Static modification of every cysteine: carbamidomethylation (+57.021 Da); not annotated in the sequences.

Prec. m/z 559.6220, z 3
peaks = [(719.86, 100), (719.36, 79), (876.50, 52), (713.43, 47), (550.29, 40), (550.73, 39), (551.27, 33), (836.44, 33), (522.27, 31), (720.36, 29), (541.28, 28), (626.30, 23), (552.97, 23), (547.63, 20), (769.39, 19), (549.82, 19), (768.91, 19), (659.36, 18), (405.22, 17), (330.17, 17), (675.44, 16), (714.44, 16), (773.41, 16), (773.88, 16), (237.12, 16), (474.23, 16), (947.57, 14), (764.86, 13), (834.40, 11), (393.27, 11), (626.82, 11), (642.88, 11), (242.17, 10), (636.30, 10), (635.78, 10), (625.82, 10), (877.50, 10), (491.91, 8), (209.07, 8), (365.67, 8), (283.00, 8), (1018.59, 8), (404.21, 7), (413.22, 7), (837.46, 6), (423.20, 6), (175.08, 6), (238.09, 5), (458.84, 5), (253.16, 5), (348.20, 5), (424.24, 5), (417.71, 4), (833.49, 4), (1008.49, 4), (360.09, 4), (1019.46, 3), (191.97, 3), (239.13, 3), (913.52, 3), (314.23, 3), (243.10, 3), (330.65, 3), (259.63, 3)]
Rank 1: LRYLETGNAHEFAR (confidence 99%)
Mods: none
Matched intensity: 19%
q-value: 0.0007
Protein match: Carboxysome shell protein (BAE27_10680, A0A1E7YL28)
Species: Acidithiobacillus caldus
Residues the ladder does not order: L1-E5, T6-G7, F12-A13
Assigned peaks: 175.08 = y1; 242.17 = a2; 253.16 = b2-17; 330.17 = y5^2+; 365.67 = y6^2+; 393.27 = y3; 405.22 = a3; 474.23 = b8^2+; 522.27 = y4; 642.88 = b11^2+; 659.36 = y5; 675.44 = b5; 833.49 = b7; 947.57 = b8; 1018.59 = b9; 1019.46 = b9 iso1

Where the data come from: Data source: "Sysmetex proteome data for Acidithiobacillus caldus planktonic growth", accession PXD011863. Organism of origin: Acidithiobacillus caldus. Sample details: material: planktonic cells. Proteins were subjected to digestion with trypsin. Spectra from LTQ Orbitrap Elite. MS2 resolution: low (0.5 m/z tolerance).